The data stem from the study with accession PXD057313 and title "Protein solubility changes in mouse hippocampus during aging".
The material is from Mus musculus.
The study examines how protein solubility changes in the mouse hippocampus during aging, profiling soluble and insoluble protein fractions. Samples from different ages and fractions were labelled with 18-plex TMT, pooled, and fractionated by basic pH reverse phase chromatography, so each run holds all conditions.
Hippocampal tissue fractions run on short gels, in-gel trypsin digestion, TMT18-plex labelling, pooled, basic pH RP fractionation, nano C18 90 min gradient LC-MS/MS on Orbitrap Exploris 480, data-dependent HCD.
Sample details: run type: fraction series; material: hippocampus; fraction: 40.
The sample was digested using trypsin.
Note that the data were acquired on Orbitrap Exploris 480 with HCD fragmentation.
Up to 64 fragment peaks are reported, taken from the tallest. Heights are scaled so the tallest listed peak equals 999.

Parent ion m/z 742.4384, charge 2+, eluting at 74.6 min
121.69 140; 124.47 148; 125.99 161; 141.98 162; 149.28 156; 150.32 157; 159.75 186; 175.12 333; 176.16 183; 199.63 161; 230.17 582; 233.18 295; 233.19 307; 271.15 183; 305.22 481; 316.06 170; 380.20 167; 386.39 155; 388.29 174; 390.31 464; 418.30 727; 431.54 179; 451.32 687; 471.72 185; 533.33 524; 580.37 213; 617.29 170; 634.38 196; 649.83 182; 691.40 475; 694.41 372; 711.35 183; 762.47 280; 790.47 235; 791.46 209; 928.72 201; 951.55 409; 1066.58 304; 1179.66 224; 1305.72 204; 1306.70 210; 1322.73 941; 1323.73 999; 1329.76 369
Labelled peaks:
| m/z | ion |
|---|---|
| 451.32 | y1 +K(tmtpro) |
| 580.37 | y2 +E |
| 694.41 | y3 +N |
| 951.55 | y6 +TGV |
| 1066.58 | y7 +D |
| 418.30 | b1 +(tmtpro)-I |
| 533.33 | b2 +D |
| 634.38 | b3 +T |
| 691.40 | b4 +G |
| 790.47 | b5 +V |
| 390.31 | a1 |
| 762.47 | a5 |
| 305.22 | intact tag |
Suggested sequence: (tmtpro)-IDTGVNEK(tmtpro)
Confidence: high
Formula: C52[13C]14H112N12[15N]4O21
Monoisotopic mass: 1482.8539 Da
Matched intensity: 40%
Backbone bonds with an ion: 7 of 7
Species: Mus musculus
Observed mass: 1482.862 Da